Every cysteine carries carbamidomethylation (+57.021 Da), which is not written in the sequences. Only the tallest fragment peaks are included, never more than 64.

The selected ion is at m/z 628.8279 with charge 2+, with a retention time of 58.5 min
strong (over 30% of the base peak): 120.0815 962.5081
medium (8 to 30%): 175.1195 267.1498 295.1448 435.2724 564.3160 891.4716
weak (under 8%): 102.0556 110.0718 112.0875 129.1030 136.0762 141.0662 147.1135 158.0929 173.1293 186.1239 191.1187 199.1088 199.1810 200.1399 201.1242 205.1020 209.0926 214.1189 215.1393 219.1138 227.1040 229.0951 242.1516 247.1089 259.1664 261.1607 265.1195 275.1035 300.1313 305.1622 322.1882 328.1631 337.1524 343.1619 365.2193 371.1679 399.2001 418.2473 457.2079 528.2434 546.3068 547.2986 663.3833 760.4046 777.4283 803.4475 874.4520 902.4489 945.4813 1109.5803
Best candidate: FFANNVELFR
Match confidence: 99%
Molecular formula: C60H85N15O15; Precursor mass error: +5.0 ppm; Matched intensity: 84%; Order not shown by the fragments: none
Matched peaks: 120.08 (imm. F), 962.51 (y8), 267.15 (a2), 891.47 (y7), 564.32 (y4), 175.12 (y1), 295.14 (b2), 435.27 (y3), 777.43 (y6), 663.38 (y5), 945.48 (y8-NH3), 1109.58 (y9), 305.16 (y2-NH3), 322.19 (y2), 874.45 (y7-NH3), 300.13 (int(ANN)), 158.09 (y1-NH3), 229.10 (int(NN)), 191.12 (int(FA-CO)), 760.40 (y6-NH3), 343.16 (int(NVE)), 219.11 (int(FA)), 546.31 (y4-H2O), 328.16 (int(NNV)), 214.12 (int(NV)), 261.16 (int(LF)), 186.12 (int(NV-CO)), 418.25 (y3-NH3), 102.06 (imm. E), 112.09 (imm. R-NH3), 457.21 (int(NNVE)), 399.20 (int(ANNV))

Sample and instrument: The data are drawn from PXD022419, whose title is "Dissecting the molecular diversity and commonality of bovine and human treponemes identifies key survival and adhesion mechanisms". Recorded for this sample: material: cell pellet. Protein digestion was performed with trypsin. What were the spectra measured on? Q Exactive.